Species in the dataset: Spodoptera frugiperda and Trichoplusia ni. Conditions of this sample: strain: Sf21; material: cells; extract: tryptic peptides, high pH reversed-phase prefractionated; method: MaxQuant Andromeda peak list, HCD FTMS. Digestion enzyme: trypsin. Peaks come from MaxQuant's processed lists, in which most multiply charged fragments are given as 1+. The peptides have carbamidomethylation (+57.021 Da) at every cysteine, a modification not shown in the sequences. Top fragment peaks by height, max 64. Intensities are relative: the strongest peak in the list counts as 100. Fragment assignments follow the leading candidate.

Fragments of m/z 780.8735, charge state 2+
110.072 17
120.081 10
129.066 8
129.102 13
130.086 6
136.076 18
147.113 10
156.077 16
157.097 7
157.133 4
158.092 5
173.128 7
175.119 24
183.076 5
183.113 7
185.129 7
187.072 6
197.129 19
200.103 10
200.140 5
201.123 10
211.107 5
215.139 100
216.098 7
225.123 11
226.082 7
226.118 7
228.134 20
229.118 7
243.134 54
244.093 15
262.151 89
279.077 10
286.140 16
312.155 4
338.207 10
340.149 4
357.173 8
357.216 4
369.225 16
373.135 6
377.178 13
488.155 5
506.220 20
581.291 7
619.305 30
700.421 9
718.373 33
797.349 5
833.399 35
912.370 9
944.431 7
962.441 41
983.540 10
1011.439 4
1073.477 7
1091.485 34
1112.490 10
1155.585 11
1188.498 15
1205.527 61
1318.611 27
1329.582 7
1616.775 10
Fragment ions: 175.119 y1, 262.151 y2, 377.178 y3, 506.220 y4, 619.305 y5, 718.373 y6, 833.399 y7, 962.441 y8, 1091.485 y9, 1205.527 y10, 1318.611 y11, 243.134 b2, 158.092 y1-NH3, 944.431 y8-H2O, 1073.477 y9-H2O, 1188.498 y10-NH3, 225.123 b2-H2O, 338.207 b3-H2O, 581.291 b5-H2O, 215.139 a2, 200.140 int IN-CO, 216.098 int NE-CO, 226.082 int NE-H2O, 228.134 int IN, 244.093 int NE, 373.135 int NEE
Top hit: EIINEEDVIEDSR
Certainty: confident
Chemical formula: C64H105N17O28; Cleavages seen: 11 of 12; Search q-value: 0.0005; Source protein: Mismatch repair endonuclease PMS2 (LOC118272605, A0A9R0D976); Protein positions: 489-501; Neutral mass: 1559.732 Da